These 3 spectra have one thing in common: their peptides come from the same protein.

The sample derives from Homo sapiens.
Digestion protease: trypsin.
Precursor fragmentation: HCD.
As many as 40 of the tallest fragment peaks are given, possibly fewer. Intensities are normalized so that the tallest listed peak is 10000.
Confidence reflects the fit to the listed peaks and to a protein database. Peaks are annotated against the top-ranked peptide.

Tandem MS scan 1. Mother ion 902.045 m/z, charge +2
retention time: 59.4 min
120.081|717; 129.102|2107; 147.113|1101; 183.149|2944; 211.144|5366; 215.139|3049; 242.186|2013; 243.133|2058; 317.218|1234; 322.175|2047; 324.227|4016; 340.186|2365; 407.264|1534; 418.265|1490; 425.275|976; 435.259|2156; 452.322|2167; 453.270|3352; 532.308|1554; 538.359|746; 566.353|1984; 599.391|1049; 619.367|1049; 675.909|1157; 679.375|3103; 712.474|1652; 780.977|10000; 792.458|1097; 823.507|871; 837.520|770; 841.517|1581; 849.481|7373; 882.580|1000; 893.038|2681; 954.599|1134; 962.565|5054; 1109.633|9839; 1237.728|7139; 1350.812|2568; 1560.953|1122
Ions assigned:
120.081	Imm-F
129.102	y1-H2O
147.113	y1
183.149	int. LP-CO
211.144	int. LP
215.139	a2
242.186	y2-H2O
243.133	b2
317.218	y3
322.175	b3-H2O
324.227	int. LPL
340.186	b3
418.265	y4
425.275	a4
435.259	b4-H2O
452.322	int. PLLK
453.270	b4
532.308	y5
538.359	a5
566.353	b5
599.391	int. PLLKF
619.367	y11++
675.909	y12++
679.375	y6
712.474	int. PLLKFL
780.977	y14++
792.458	y7
823.507	b7-H2O
837.520	y15++
841.517	b7
849.481	y8
893.038	p-H2O++
954.599	b8
962.565	y9
1109.633	y10
1237.728	y11
1350.812	y12
1560.953	y14
Match: ELPLLKFLGIFNTGLK
Probability: 99%

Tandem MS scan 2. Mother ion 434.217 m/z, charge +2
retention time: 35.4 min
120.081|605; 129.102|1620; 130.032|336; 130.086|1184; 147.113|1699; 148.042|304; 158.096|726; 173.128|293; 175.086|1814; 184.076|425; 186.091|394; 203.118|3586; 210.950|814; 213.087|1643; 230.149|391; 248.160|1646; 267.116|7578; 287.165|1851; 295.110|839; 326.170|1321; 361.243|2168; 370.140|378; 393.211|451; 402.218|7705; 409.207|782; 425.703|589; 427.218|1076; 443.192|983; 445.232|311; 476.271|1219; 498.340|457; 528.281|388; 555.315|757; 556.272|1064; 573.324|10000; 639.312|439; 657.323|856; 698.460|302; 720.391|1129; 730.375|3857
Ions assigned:
120.081	Imm-F
129.102	y1-H2O
130.086	y1-NH3
147.113	y1
213.087	int. PD
230.149	y2-H2O
248.160	y2
267.116	a2
287.165	y5++
295.110	b2
326.170	int. PDL
361.243	y3
402.218	p-CH4SO++
425.703	p-NH3++
427.218	int. PDLT
443.192	b4-CH4SO
476.271	y4
555.315	y5-H2O
556.272	b5-CH4SO
573.324	y5
657.323	b6-CH4SO
720.391	y6
Match: M[Oxidation]FPDLTK
Probability: 99%

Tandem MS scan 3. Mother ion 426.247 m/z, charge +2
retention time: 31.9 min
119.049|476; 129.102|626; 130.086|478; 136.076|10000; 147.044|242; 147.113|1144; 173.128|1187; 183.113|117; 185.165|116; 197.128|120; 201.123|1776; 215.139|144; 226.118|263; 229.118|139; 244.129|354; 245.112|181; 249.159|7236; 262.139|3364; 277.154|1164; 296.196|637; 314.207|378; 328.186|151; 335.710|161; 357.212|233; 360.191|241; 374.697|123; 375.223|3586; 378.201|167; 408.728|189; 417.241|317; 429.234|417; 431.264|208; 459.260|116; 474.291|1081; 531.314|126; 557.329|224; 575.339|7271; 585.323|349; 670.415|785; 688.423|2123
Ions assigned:
129.102	y1-H2O
130.086	y1-NH3
136.076	Imm-Y
147.113	y1
173.128	int. TV-CO
183.113	int. TV-H2O
197.128	int. LT-H2O
201.123	int. TV
215.139	int. LT
229.118	int. ID
244.129	y2-H2O
245.112	y2-NH3
249.159	a2
262.139	y2
277.154	b2
296.196	int. LTV-H2O
314.207	int. LTV
328.186	int. VID
335.710	y6-H2O++
357.212	y3-H2O
360.191	b3-H2O
375.223	y3
378.201	b3
417.241	p-H2O++
429.234	int. TVID
459.260	b4-H2O
474.291	y4
557.329	y5-H2O
575.339	y5
670.415	y6-H2O
688.423	y6
Match: YLTVIDK
Probability: 99%

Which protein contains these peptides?
Thyrotropin receptor (TSHR, P16473).

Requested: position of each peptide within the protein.
ELPLLKFLGIFNTGLK (124-139), MFPDLTK (140-146), YLTVIDK (212-218).

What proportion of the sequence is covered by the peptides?
Coverage by residue: 30 of 764 (4%).